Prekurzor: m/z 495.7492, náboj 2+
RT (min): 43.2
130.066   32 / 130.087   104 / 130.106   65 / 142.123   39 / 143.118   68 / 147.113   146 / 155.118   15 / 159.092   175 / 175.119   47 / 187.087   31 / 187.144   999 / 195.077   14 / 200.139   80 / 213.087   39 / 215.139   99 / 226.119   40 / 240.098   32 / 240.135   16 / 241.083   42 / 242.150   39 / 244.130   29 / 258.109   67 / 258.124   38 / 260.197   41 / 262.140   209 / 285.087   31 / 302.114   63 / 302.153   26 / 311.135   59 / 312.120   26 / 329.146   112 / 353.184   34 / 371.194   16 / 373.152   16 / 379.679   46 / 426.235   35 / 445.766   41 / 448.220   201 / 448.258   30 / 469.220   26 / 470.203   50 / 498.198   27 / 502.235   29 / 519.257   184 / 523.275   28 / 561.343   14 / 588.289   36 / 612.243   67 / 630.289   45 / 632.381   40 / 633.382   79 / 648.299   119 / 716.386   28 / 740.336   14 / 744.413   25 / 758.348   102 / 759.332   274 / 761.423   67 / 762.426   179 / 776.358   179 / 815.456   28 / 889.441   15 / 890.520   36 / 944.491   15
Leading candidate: TIQEAWDK
How sure: possible, 50%
Also possible: TLQEAWDK (possible, 50%)
These differ only by I and L, which have the same mass.
Precursor neutral mass: 989.484 Da
Peaks accounted for (top candidate): {"y1-17": 130.09, "y1": 147.11, "imm(W)": 159.09, "a2": 187.14, "b2": 215.14, "int QE-18": 240.10, "int IQ": 242.15, "y2-18": 244.13, "int QE": 258.11, "int AW": 258.12, "y2": 262.14, "int WD": 302.11, "int QEA-18": 311.14, "int QEA": 329.15, "int IQE-18": 353.18, "int IQE": 371.19, "int AWD": 373.15, "y6-18(2+)": 379.68, "y3": 448.22, "y4-17": 502.24, "y4": 519.26, "y5-18": 630.29, "y5": 648.30, "y6-18": 758.35, "y6-17": 759.33, "y6": 776.36, "y7": 889.44}

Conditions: Sample origin: Cajanus cajan. The sample: material: leaf. Digestion was done with trypsin. Which instrument? Q Exactive HF.